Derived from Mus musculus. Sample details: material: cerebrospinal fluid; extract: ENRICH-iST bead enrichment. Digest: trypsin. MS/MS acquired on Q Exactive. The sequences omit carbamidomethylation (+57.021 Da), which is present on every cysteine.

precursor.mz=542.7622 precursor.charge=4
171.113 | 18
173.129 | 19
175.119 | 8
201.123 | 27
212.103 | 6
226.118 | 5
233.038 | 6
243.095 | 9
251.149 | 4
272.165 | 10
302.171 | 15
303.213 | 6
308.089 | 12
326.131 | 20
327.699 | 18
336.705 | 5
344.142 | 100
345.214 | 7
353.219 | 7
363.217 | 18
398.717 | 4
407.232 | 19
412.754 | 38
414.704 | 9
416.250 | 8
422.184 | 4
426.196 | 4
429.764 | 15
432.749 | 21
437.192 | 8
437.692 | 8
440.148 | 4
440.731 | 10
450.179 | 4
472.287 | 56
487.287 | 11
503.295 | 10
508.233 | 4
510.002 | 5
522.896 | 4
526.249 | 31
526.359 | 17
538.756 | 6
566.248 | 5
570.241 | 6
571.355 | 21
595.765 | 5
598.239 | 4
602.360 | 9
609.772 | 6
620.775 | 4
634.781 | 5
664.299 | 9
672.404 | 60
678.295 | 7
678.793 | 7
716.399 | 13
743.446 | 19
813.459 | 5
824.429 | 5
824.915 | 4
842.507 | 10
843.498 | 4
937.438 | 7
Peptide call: DQNYPGAIAIHHPNVAEKR plus a calcium ion in place of two protons (+37.947 Da), site not determined [about even]
Peak identities: 175.119 is y(1), 303.213 is y(2), 398.717 is y(7)-NH3²⁺, 407.232 is y(7)²⁺, 503.295 is y(4), 522.896 is b(14)³⁺, 602.360 is y(5), 609.772 is b(11)²⁺, 678.295 is b(12)²⁺, 678.793 is b(12)²⁺ M+1, 716.399 is y(6), 813.459 is y(7)